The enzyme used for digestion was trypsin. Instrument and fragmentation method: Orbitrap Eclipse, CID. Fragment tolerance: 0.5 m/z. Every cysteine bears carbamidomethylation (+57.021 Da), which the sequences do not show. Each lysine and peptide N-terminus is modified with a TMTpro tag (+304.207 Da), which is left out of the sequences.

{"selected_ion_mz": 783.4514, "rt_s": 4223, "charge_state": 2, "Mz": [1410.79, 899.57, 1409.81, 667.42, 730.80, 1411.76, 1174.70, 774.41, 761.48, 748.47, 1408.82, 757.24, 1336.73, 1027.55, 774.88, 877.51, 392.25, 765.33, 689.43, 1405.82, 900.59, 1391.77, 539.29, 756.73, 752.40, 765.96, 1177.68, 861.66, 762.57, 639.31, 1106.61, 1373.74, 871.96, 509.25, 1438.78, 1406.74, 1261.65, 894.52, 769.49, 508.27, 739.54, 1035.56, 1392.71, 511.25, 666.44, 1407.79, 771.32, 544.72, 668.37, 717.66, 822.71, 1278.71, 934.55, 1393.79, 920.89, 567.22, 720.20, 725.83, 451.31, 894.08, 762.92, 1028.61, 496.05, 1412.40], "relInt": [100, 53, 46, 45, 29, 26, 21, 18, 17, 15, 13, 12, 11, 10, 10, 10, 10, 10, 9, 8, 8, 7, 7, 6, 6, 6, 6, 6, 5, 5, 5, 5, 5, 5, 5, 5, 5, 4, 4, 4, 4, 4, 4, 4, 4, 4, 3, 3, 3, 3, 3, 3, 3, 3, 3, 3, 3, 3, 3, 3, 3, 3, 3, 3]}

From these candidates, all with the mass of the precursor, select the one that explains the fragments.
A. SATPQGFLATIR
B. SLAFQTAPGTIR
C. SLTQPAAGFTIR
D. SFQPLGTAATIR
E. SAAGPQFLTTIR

(D)

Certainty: almost certain
Peaks accounted for:
b1	392.25
a2	511.25
b2	539.29
a3	639.31
b3	667.42
b3 M+1	668.37
y7	689.43
precursor-H2O++	774.41
b5	877.51
y9	899.57
y9 M+1	900.59
b6	934.55
y10	1027.55
y10 M+1	1028.61
b7	1035.56
b8	1106.61
y11	1174.70
b9	1177.68
b10-NH3	1261.65
b10	1278.71
b11-H2O	1373.74
b11	1391.77
b11 M+1	1392.71